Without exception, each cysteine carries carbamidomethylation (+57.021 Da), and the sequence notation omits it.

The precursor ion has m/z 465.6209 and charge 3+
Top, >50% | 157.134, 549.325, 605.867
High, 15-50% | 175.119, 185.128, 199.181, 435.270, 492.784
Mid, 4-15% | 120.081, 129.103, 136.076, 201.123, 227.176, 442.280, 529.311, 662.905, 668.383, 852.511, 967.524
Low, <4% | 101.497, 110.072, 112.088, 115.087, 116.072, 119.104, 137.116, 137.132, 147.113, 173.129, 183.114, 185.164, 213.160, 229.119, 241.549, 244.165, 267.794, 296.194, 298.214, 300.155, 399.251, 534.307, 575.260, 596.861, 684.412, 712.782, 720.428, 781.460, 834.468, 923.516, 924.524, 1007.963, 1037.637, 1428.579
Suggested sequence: ALLLDALRSPGLR
Confidence in the match: very high
Other contenders: none
Elemental formula: C62H111N19O17; Backbone bonds with an ion: 7 of 12; Measured neutral mass: 1393.841 Da
Fragment assignments: 112.088 is immonium R-17, 157.134 is a2, 175.119 is y1, 185.128 is b2, 199.181 is internal LL-28, 201.123 is internal LD-28, 227.176 is internal LL, 229.119 is internal LD, 298.214 is b3, 300.155 is internal LDA, 435.270 is y8(2+), 442.280 is y4, 492.784 is y9(2+), 529.311 is y5, 549.325 is y10(2+), 596.861 is y11-18(2+), 605.867 is y11(2+), 668.383 is y6-17, 781.460 is y7-17, 852.511 is y8-17, 967.524 is y9-17

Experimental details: Sample: Homo sapiens. Recorded for this sample: material: prostate tissue, FFPE radical prostatectomy; extract: whole cell protein extract, FASP digest; method: super-SILAC spike-in, SAX fractionation, Q Exactive. The digest was prepared with trypsin. Fragmentation technique: HCD.